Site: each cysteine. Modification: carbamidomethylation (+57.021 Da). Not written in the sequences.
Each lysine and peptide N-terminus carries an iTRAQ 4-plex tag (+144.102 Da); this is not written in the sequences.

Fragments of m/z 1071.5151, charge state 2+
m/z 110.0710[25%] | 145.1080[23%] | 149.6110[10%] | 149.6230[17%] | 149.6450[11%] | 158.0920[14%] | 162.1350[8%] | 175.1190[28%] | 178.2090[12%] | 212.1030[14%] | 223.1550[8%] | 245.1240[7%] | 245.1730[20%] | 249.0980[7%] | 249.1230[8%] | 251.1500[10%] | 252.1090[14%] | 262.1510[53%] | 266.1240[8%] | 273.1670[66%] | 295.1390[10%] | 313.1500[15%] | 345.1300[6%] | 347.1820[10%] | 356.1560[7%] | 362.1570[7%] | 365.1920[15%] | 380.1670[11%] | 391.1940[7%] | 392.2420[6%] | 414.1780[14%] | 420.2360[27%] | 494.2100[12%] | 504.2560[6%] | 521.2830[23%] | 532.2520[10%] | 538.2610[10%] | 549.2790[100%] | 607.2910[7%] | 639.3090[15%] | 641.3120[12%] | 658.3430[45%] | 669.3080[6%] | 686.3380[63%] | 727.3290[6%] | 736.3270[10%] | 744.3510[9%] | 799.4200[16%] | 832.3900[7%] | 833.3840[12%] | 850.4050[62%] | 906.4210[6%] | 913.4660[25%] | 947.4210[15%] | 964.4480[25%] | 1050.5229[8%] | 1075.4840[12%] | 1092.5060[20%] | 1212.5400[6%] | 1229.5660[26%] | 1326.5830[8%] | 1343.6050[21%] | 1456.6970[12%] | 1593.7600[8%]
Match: QFEHLNHQNPNTFESR
Est. probability: 99%
Modified residues: only the fixed ones
Elemental formula: C90[13C]3H136N29[15N]O29
Matched intensity: 87%
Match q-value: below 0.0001
Taxon: Mus musculus
Peaks accounted for: 110.0710 [Imm-H]; 145.1080 [whole tag]; 158.0920 [y1-NH3]; 175.1190 [y1]; 212.1030 [int(NP)]; 223.1550 [int(HL-CO)]; 245.1240 [y2-NH3]; 245.1730 [a1]; 249.1230 [int(TF)]; 251.1500 [int(HL)]; 252.1090 [int(NH)]; 262.1510 [y2]; 266.1240 [int(HQ)]; 273.1670 [b1]; 295.1390 [int(PNT-H2O)]; 313.1500 [int(PNT)]; 365.1920 [int(HLN)]; 380.1670 [int(NHQ)]; 391.1940 [y3]; 392.2420 [a2]; 414.1780 [int(FEH)]; 420.2360 [b2]; 494.2100 [int(NHQN)]; 521.2830 [a3]; 532.2520 [b3-NH3]; 538.2610 [y4]; 549.2790 [b3]; 639.3090 [y5]; 658.3430 [a4]; 669.3080 [b4-NH3]; 686.3380 [b4]; 736.3270 [y6-NH3]; 799.4200 [b5]; 832.3900 [y7-H2O]; 833.3840 [y7-NH3]; 850.4050 [y7]; 913.4660 [b6]; 947.4210 [y8-NH3]; 964.4480 [y8]; 1050.5229 [b7]; 1075.4840 [y9-NH3]; 1092.5060 [y9]; 1212.5400 [y10-NH3]; 1229.5660 [y10]; 1326.5830 [y11-NH3]; 1343.6050 [y11]; 1456.6970 [y12]; 1593.7600 [y13]

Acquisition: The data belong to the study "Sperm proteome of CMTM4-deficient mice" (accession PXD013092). Organism of origin: Mus musculus. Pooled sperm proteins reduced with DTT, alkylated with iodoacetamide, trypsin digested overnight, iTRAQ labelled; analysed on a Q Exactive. The sample: material: sperm; itraq mix: Cmtm4 knockout and wild type. Cleavage enzyme: trypsin. Tandem mass spectra were obtained on Q Exactive.